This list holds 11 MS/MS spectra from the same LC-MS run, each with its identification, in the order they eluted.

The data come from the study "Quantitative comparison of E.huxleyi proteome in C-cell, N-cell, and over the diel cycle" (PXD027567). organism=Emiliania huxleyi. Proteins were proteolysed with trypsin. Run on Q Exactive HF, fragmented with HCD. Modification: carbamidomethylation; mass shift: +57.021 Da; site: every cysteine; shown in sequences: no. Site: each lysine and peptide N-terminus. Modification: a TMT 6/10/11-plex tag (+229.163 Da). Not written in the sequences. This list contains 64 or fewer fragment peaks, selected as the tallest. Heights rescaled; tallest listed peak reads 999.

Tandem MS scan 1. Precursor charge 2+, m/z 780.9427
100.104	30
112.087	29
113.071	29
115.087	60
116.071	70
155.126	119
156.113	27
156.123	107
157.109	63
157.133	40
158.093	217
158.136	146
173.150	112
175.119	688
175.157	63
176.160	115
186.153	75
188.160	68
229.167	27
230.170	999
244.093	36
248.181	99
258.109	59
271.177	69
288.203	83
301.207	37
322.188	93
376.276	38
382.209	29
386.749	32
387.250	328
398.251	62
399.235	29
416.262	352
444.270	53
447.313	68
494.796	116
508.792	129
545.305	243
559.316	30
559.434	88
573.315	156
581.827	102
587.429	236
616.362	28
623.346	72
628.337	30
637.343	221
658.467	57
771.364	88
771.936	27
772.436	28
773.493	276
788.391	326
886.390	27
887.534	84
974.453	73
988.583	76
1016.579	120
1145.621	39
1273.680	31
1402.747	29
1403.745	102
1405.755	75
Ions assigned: [(175.119, "y1 +R"), (288.203, "y2 +L"), (416.262, "y3 +Q"), (545.305, "y4 +E"), (788.391, "y6 +NE"), (974.453, "y8 +AD"), (587.429, "b1 +K"), (658.467, "b2 +A"), (773.493, "b3 +D"), (887.534, "b4 +N"), (444.270, "b4^2"), (1016.579, "b5 +E"), (508.792, "b5^2"), (1145.621, "b6 +E"), (573.315, "b6^2"), (1273.680, "b7 +Q"), (637.343, "b7^2"), (157.109, "y1-H2O"), (158.093, "y1-NH3"), (271.177, "y2-NH3"), (398.251, "y3-H2O"), (399.235, "y3-NH3"), (771.364, "y6-NH3"), (886.390, "y7-NH3"), (628.337, "b7-H2O^2"), (559.434, "a1"), (988.583, "a5"), (771.936, "precursor-H2O^2"), (772.436, "precursor-NH3^2"), (244.093, "int. NE"), (258.109, "int. EQ"), (112.087, "imm. R-NH3"), (230.170, "cleaved tag")]
Top candidate: KADNEEQLR 99%
Elemental formula: C60[13C]8H115N17[15N]2O22
Theoretical neutral mass: 1559.8673 Da
Mass error: +2.3 ppm
Species: Emiliania huxleyi

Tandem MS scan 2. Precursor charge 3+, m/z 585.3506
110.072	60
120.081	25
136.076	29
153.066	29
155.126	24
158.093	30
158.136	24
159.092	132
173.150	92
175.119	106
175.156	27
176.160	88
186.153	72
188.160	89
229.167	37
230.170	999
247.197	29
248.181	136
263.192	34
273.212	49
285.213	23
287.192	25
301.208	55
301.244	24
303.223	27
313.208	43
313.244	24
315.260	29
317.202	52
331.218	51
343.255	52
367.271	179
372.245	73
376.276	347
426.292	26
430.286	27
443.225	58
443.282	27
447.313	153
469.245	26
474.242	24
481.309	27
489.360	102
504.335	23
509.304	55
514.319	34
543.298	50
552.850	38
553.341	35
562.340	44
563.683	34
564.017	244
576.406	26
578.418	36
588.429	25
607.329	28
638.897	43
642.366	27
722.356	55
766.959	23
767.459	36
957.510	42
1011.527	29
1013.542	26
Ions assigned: [(376.276, "y1 +K"), (367.271, "y2^2 +K"), (638.897, "y7^2"), (543.298, "b3-CH4SO"), (642.366, "b4-CH4SO"), (957.510, "b7-CH4SO"), (564.017, "precursor-CH4SO^3"), (230.170, "cleaved tag")]
Top candidate: M(+15.99)TEVTVDKK 85%
Elemental formula: C68[13C]12H139N14[15N]3O23S
Theoretical neutral mass: 1753.0264 Da
Mass error: +2.0 ppm

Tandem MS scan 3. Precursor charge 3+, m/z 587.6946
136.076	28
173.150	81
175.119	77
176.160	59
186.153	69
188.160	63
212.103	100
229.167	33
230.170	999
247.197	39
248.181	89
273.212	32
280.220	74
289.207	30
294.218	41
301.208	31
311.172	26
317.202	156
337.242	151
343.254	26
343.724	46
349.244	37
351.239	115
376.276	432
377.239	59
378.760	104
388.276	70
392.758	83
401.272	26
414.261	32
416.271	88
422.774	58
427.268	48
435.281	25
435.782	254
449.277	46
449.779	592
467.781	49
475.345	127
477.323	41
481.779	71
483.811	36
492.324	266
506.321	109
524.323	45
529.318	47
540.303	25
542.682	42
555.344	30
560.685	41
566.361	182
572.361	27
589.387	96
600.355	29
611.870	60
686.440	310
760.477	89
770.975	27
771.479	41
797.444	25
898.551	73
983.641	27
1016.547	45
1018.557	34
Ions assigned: [(376.276, "y1 +K"), (475.345, "y2 +V"), (589.387, "y3 +N"), (686.440, "y4 +P"), (343.724, "y4^2"), (294.218, "b1^2 +K"), (351.239, "b2^2 +N"), (481.779, "b4^2 +M(+15.99)N"), (572.361, "y3-NH3"), (898.551, "b4-CH4SO"), (529.318, "b5-H2O^2"), (566.361, "precursor-CH4SO^3"), (311.172, "int. PNV"), (230.170, "cleaved tag")]
Top candidate: KNM(+15.99)NLPNVK 99%
Elemental formula: C69[13C]12H140N17[15N]3O20S
Theoretical neutral mass: 1760.0587 Da
Mass error: +1.8 ppm

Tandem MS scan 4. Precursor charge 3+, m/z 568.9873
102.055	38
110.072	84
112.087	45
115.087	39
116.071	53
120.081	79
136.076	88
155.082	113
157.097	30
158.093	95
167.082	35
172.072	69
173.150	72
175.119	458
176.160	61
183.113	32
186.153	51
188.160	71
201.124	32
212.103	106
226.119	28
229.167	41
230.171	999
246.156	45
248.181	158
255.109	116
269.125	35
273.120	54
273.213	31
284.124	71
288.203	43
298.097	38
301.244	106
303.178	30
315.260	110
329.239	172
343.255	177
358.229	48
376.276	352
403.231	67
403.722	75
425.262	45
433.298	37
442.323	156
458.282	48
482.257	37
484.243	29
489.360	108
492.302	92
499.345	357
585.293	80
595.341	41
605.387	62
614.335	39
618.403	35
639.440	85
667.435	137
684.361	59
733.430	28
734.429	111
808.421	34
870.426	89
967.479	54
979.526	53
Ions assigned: [(175.119, "y1 +R"), (288.203, "y2 +I"), (425.262, "y3 +H"), (585.293, "y4 +C"), (684.361, "y5 +V"), (870.426, "y7 +GE"), (967.479, "y8 +P"), (484.243, "y8^2"), (343.255, "b1 +I"), (442.323, "b2 +V"), (499.345, "b3 +G"), (667.435, "b5 +PA"), (158.093, "y1-NH3"), (315.260, "a1"), (639.440, "a5"), (226.119, "int. GPA"), (284.124, "int. PGE"), (102.055, "imm. E"), (110.072, "imm. H"), (112.087, "imm. R-NH3"), (230.171, "cleaved tag")]
Top candidate: IVGPAAPGEVCHIR 99%
Elemental formula: C72[13C]4H126N21[15N]O20S
Theoretical neutral mass: 1703.9344 Da
Mass error: +3.3 ppm

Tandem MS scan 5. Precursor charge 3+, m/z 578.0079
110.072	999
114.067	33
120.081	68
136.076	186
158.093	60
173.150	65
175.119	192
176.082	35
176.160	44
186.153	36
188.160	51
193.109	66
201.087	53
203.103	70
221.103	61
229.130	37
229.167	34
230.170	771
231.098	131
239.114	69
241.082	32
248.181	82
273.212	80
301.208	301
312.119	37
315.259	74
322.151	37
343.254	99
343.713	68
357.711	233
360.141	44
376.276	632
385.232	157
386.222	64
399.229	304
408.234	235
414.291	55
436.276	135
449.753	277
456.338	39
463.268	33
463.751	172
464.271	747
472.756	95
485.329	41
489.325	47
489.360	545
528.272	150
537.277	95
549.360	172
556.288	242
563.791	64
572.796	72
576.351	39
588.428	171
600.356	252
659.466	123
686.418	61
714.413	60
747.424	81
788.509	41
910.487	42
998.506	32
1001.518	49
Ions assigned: [(376.276, "y1 +K"), (489.360, "y2 +L"), (588.428, "y3 +V"), (659.466, "y4 +A"), (788.509, "y5 +E"), (301.208, "b1 +A"), (464.271, "b2 +Y"), (714.413, "b4 +LH"), (357.711, "b4^2"), (408.234, "b5^2 +T"), (472.756, "b6^2 +E"), (537.277, "b7^2 +E"), (572.796, "b8^2 +A"), (399.229, "b5-H2O^2"), (463.751, "b6-H2O^2"), (528.272, "b7-H2O^2"), (563.791, "b8-H2O^2"), (273.212, "a1"), (436.276, "a2"), (549.360, "a3"), (686.418, "a4"), (201.087, "int. EA"), (203.103, "int. TE-CO"), (221.103, "int. HT-H2O"), (231.098, "int. TE"), (239.114, "int. HT"), (360.141, "int. TEE"), (110.072, "imm. H"), (136.076, "imm. Y"), (230.170, "cleaved tag")]
Top candidate: AYLHTEEAVLK 99%
Elemental formula: C74[13C]8H132N16[15N]2O22
Theoretical neutral mass: 1730.9973 Da
Mass error: +2.7 ppm

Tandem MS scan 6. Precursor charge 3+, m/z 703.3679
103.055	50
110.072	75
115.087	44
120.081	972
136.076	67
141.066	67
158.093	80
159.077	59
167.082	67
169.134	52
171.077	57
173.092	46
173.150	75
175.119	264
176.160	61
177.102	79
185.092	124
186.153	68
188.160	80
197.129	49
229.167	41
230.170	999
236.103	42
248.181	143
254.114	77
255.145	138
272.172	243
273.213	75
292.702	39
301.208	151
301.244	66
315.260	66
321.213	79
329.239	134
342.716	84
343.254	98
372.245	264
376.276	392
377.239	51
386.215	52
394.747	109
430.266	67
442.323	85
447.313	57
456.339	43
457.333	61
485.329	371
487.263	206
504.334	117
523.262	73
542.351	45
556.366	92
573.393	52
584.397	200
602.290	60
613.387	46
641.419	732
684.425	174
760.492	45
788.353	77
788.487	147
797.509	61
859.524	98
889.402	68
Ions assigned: [(175.119, "y1 +R"), (272.172, "y2 +P"), (386.215, "y3 +N"), (487.263, "y4 +T"), (602.290, "y5 +D"), (788.353, "y7 +GE"), (889.402, "y8 +T"), (301.208, "b1 +A"), (372.245, "b2 +A"), (485.329, "b3 +I"), (584.397, "b4 +V"), (641.419, "b5 +G"), (788.487, "b6 +F"), (859.524, "b7 +A"), (158.093, "y1-NH3"), (255.145, "y2-NH3"), (273.213, "a1"), (457.333, "a3"), (760.492, "a6"), (141.066, "int. AS-H2O"), (159.077, "int. AS"), (173.092, "int. TA"), (120.081, "imm. F"), (230.170, "cleaved tag")]
Top candidate: AAIVGFASTTATGEDTNPR 99%
Elemental formula: C87[13C]4H147N24[15N]O32
Theoretical neutral mass: 2107.0749 Da
Mass error: +3.3 ppm

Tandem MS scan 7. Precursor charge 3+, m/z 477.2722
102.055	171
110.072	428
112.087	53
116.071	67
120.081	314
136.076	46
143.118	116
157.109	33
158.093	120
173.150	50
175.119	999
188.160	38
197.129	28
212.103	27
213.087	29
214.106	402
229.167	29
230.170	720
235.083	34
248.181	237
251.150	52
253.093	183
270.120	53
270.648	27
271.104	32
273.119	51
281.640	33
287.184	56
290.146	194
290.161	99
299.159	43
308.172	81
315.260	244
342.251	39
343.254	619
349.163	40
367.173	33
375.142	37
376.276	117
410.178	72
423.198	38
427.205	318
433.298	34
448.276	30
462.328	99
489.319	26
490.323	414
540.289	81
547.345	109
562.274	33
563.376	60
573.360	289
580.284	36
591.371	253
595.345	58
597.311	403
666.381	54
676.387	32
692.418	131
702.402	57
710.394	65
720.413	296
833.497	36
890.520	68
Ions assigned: [(175.119, "y1 +R"), (290.146, "y2 +D"), (427.205, "y3 +H"), (214.106, "y3^2"), (540.289, "y4 +I"), (270.648, "y4^2"), (597.311, "y5 +G"), (299.159, "y5^2"), (710.394, "y6 +L"), (343.254, "b1 +L"), (490.323, "b2 +F"), (591.371, "b3 +T"), (720.413, "b4 +E"), (833.497, "b5 +L"), (890.520, "b6 +G"), (157.109, "y1-H2O"), (158.093, "y1-NH3"), (273.119, "y2-NH3"), (410.178, "y3-NH3"), (580.284, "y5-NH3"), (573.360, "b3-H2O"), (702.402, "b4-H2O"), (315.260, "a1"), (462.328, "a2"), (563.376, "a3"), (692.418, "a4"), (251.150, "int. IH"), (253.093, "int. HD"), (308.172, "int. GIH"), (423.198, "int. GIHD"), (102.055, "imm. E"), (110.072, "imm. H"), (112.087, "imm. R-NH3"), (120.081, "imm. F"), (230.170, "cleaved tag")]
Top candidate: LFTELGIHDR 99%
Elemental formula: C62[13C]4H105N16[15N]O18
Theoretical neutral mass: 1428.7928 Da
Mass error: +1.4 ppm
Species: Emiliania huxleyi

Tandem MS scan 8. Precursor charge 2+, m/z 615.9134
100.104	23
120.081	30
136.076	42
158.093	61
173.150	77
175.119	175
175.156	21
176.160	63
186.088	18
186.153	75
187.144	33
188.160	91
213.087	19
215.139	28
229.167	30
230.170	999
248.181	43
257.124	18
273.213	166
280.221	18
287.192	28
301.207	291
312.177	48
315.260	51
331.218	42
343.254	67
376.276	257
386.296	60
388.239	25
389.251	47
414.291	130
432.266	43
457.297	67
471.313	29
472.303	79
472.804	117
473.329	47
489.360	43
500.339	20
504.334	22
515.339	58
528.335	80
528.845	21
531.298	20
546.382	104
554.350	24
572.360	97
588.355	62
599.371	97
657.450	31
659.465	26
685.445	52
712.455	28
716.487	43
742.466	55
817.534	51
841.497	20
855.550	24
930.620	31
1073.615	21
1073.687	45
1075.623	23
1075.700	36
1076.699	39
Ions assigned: [(376.276, "y1 +K"), (489.360, "y2 +L"), (546.382, "y3 +G"), (659.465, "y4 +L"), (716.487, "y5 +G"), (817.534, "y6 +T"), (930.620, "y7 +L"), (301.207, "b1 +A"), (414.291, "b2 +L"), (515.339, "b3 +T"), (572.360, "b4 +G"), (685.445, "b5 +L"), (742.466, "b6 +G"), (855.550, "b7 +L"), (457.297, "y7-NH3^2"), (554.350, "b4-H2O"), (273.213, "a1"), (386.296, "a2"), (657.450, "a5"), (230.170, "cleaved tag")]
Top candidate: ALTGLGLK 99%
Elemental formula: C51[13C]8H105N11[15N]2O14
Theoretical neutral mass: 1229.8113 Da
Mass error: +0.8 ppm

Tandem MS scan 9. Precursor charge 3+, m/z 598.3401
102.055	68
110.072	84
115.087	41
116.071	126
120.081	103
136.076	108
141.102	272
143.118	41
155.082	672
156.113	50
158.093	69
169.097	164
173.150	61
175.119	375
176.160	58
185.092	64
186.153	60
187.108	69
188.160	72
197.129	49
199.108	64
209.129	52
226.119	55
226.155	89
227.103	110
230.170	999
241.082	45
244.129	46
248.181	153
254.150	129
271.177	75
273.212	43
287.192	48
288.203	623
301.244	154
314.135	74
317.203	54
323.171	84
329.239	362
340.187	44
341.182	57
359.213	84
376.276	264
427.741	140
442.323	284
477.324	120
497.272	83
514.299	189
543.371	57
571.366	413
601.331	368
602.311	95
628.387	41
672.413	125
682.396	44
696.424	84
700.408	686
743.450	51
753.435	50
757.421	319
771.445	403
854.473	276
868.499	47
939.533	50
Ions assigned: [(175.119, "y1 +R"), (288.203, "y2 +L"), (209.129, "y3^2 +E"), (514.299, "y4 +P"), (601.331, "y5 +S"), (757.421, "y7 +GV"), (854.473, "y8 +P"), (427.741, "y8^2"), (329.239, "b1 +V"), (442.323, "b2 +L"), (571.366, "b3 +E"), (700.408, "b4 +E"), (771.445, "b5 +A"), (868.499, "b6 +P"), (939.533, "b7 +A"), (158.093, "y1-NH3"), (271.177, "y2-NH3"), (497.272, "y4-NH3"), (682.396, "b4-H2O"), (753.435, "b5-H2O"), (301.244, "a1"), (543.371, "a3"), (672.413, "a4"), (743.450, "a5"), (141.102, "int. AP-CO"), (155.082, "int. PG"), (169.097, "int. AP"), (185.092, "int. SP"), (187.108, "int. VS"), (199.108, "int. PE-CO"), (226.119, "int. APG"), (227.103, "int. PE"), (244.129, "int. GVS"), (254.150, "int. PGV"), (314.135, "int. SPE"), (323.171, "int. PAPG"), (340.187, "int. PEL"), (341.182, "int. PGVS"), (102.055, "imm. E"), (230.170, "cleaved tag")]
Top candidate: VLEEAPAPGVSPELR 99%
Elemental formula: C77[13C]4H134N19[15N]O25
Theoretical neutral mass: 1791.9934 Da
Mass error: +2.9 ppm
Species: Emiliania huxleyi

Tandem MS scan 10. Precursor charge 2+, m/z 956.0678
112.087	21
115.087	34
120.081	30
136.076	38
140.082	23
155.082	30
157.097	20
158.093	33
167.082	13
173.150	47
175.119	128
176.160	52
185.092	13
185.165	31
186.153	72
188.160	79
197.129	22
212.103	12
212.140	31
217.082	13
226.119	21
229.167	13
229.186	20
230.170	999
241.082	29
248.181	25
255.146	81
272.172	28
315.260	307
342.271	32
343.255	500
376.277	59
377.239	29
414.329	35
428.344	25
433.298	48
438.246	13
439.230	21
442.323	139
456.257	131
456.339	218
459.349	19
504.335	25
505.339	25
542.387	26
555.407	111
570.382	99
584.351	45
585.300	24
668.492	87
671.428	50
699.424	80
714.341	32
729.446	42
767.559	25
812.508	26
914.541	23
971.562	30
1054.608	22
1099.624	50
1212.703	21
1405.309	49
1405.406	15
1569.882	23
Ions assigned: [(175.119, "y1 +R"), (914.541, "y10"), (971.562, "y11 +G"), (1099.624, "y13 +GA"), (1212.703, "y14 +I"), (343.255, "b1 +I"), (442.323, "b2 +V"), (570.382, "b3 +Q"), (699.424, "b4 +E"), (812.508, "b5 +I"), (1054.608, "b9"), (158.093, "y1-NH3"), (584.351, "y6-H2O"), (315.260, "a1"), (414.329, "a2"), (542.387, "a3"), (671.428, "a4"), (112.087, "imm. R-NH3"), (230.170, "cleaved tag")]
Top candidate: IVQEIGAGGIAAAGSLVR 99%
Elemental formula: C81[13C]4H148N23[15N]O25
Theoretical neutral mass: 1910.1152 Da
Mass error: +3.1 ppm
Species: Emiliania huxleyi

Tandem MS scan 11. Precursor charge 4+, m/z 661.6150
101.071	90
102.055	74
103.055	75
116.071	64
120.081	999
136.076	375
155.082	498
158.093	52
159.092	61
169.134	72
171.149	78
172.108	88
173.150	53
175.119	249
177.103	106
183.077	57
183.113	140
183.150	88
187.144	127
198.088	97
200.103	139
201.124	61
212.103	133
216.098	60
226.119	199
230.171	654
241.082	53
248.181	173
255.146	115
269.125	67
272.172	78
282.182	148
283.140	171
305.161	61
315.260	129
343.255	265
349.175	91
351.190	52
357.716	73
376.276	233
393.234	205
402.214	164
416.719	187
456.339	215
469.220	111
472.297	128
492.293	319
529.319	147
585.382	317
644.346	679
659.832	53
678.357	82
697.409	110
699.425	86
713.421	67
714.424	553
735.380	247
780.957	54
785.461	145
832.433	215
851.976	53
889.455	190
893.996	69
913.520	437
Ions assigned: [(175.119, "y1 +R"), (492.293, "y4 +GFL"), (678.357, "y6 +GE"), (735.380, "y7 +G"), (832.433, "y8 +P"), (416.719, "y8^2"), (889.455, "y9 +G"), (659.832, "y14^2"), (343.255, "b1 +I"), (456.339, "b2 +L"), (585.382, "b3 +E"), (714.424, "b4 +E"), (785.461, "b5 +A"), (913.520, "b6 +Q"), (158.093, "y1-NH3"), (315.260, "a1"), (155.082, "int. PG"), (172.108, "int. AQ-CO"), (183.113, "int. VT-H2O"), (200.103, "int. AQ"), (201.124, "int. VT"), (212.103, "int. GPG"), (226.119, "int. PGA"), (269.125, "int. GPGG"), (283.140, "int. PGAG"), (101.071, "imm. Q"), (102.055, "imm. E"), (120.081, "imm. F"), (230.171, "cleaved tag")]
Top candidate: ILEEAQVVTIPGAGFGPGGEGFLR 99%
Elemental formula: C118[13C]4H192N29[15N]O35
Theoretical neutral mass: 2642.4271 Da
Mass error: +1.4 ppm